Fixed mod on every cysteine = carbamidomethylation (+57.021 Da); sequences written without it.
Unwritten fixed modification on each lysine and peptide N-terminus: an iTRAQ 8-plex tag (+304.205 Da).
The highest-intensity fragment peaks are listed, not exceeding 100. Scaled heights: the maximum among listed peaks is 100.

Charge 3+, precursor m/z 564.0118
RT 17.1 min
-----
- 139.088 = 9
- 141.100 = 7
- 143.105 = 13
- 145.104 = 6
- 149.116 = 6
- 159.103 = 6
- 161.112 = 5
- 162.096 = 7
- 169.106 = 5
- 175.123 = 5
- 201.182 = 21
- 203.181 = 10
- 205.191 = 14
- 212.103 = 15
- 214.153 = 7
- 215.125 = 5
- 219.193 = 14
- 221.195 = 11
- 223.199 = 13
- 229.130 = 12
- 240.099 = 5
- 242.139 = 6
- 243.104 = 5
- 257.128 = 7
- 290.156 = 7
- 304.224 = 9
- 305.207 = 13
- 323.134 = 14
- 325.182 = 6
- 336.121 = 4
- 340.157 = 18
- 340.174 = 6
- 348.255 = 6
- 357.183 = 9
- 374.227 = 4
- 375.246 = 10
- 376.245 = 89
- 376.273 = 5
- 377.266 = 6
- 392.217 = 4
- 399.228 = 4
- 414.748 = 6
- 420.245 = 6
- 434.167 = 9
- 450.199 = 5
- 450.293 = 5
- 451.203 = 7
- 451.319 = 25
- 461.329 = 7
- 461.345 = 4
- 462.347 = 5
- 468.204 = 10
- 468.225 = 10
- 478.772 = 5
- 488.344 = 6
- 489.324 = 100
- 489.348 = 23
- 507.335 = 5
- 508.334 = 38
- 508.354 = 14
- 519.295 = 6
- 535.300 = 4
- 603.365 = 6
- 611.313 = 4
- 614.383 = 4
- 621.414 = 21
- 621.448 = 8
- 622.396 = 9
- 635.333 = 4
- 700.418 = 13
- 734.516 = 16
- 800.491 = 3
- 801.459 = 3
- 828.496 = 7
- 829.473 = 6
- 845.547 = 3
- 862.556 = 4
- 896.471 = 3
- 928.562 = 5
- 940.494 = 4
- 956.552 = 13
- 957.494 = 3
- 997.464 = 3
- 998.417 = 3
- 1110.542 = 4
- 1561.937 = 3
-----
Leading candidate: AIPNQQIIGK
Confidence: high
Other contenders: none
Calculated monoisotopic mass: 1689.0399 Da | Error: -15.5 ppm | Bonds covered: 8 of 9 | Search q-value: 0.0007 | Precursor neutral mass: 1689.014 Da | Residues the ladder does not order: P3-N4
Peak annotations: 305.207 -> intact tag; 325.182 -> internal IPN; 340.157 -> internal PNQ; 348.255 -> a1; 376.245 -> b1; 451.319 -> y1; 461.345 -> a2; 489.324 -> b2; 508.334 -> y2; 621.414 -> y3; 700.418 -> b4; 734.516 -> y4; 828.496 -> b5; 845.547 -> y5-17; 862.556 -> y5; 956.552 -> b6

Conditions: Sample organism: Arachis hypogaea. Recorded for this sample: run type: fraction series; material: shell; extract: high-pH reversed-phase peptide fraction; itraq channels: mixed treatment conditions. The peptides come from proteins digested with trypsin. Instrument of acquisition: TripleTOF 5600.